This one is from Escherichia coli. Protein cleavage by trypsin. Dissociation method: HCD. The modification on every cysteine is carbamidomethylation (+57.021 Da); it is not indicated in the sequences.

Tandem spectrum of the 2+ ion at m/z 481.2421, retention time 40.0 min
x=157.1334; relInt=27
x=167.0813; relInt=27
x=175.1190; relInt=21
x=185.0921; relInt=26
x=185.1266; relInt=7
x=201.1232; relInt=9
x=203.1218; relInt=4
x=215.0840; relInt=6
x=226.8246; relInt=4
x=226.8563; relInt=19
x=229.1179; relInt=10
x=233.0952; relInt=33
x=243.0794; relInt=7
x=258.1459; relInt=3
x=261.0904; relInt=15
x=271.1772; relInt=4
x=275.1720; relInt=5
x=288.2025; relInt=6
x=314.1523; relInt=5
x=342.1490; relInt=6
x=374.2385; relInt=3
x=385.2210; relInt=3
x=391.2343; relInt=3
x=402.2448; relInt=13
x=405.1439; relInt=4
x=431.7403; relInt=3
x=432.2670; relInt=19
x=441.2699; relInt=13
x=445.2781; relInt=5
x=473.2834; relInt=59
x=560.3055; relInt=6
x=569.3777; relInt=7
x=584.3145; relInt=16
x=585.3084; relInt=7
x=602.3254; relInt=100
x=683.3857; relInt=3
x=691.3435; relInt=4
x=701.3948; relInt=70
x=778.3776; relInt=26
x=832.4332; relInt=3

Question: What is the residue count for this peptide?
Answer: Number of residues: 8.

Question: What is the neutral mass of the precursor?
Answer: Evaluating 2 × (m/z − 1.00728) gives 960.470 Da.

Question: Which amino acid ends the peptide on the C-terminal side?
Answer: The residue is arginine (R).

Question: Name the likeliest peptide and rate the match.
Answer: {"EMVEANLR": "99%"}

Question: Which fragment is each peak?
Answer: 175.1190 -> y1; 201.1232 -> internal VE-CO; 229.1179 -> internal VE; 233.0952 -> a2; 243.0794 -> b2-H2O; 261.0904 -> b2; 271.1772 -> y2-NH3; 288.2025 -> y2; 342.1490 -> b3-H2O; 385.2210 -> y3-NH3; 402.2448 -> y3; 473.2834 -> y4; 584.3145 -> y5-H2O; 602.3254 -> y5; 683.3857 -> y6-H2O; 701.3948 -> y6; 832.4332 -> y7

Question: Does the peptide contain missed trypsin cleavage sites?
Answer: No missed sites.

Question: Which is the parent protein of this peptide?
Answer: RNA polymerase sigma factor RpoD (rpoD, P00579), residues 378 to 385.